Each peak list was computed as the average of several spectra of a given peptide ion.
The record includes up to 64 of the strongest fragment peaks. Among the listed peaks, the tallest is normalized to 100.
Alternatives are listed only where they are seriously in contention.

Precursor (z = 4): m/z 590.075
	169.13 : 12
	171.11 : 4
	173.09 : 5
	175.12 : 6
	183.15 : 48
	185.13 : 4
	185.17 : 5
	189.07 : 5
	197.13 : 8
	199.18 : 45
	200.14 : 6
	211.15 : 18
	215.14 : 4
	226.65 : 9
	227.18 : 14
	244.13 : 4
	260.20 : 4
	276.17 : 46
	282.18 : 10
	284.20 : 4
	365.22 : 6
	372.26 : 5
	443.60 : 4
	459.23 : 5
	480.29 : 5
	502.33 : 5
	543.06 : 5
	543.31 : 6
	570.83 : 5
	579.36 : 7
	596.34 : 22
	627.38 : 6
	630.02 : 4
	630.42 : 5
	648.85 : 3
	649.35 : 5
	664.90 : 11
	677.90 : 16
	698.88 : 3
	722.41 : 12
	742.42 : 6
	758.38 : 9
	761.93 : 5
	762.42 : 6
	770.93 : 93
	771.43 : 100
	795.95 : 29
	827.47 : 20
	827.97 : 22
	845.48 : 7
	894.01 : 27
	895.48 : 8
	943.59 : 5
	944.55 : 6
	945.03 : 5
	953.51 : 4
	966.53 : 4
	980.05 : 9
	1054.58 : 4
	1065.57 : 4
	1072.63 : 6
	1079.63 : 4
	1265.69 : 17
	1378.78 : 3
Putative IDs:
- GMPIATPVFDGAKEAEIKELLK (very strong, 99%)
Elemental formula: C107H177N25O32S; Intensity explained: 26%; Bond coverage: 14 of 21; From protein: DNA-directed RNA polymerase subunit beta (rpoB, P0A8V2); Protein positions: 1179-1200; Protein's organism: Escherichia coli; Order taken from the database: G1-M2, P3-I4, G11-K13, A15-E16, E19-L20, L21-K22
Fragment ions:
795.95  y14++
894.01  y16++
596.34  y16+++
722.41  y13++
664.90  y12++
282.18  int(PIA)
980.05  y18++
845.48  y15++
579.36  int(PIATPV)
1072.63  y9
543.31  y20++++ iso1
627.38  y11-H2O++
543.06  y20++++
502.33  y4
459.23  int(PVFD)
189.07  b2
943.59  y8
630.42  y5
372.26  y6++
480.29  int(PIATP)
260.20  y2
443.60  y12+++
630.02  y17+++

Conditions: Taxon: Escherichia coli. Ions fragmented via HCD.